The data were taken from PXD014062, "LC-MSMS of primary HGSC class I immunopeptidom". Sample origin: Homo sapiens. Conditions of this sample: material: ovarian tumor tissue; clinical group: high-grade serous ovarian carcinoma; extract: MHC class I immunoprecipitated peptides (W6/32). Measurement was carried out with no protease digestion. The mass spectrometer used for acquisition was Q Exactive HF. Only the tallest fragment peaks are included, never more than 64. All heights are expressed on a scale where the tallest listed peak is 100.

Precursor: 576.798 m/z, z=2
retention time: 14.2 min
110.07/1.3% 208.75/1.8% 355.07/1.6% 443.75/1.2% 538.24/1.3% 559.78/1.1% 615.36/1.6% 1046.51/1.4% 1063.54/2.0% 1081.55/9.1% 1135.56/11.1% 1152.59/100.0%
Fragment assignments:
  615.36 y5
  443.75 y7 2+ +RD
  538.24 b4
  1063.54 b8
  1046.51 b8-NH3
  1152.59 p
  110.07 Imm-H
Interpretation: HERDRQLQA, probability 90%
Elemental formula: C46H77N19O16 | Theoretical neutral mass: 1151.5796 Da | Neutral mass: 1151.581 Da | Stretches of unproven order: H1-E2, R3-D4, R5-Q8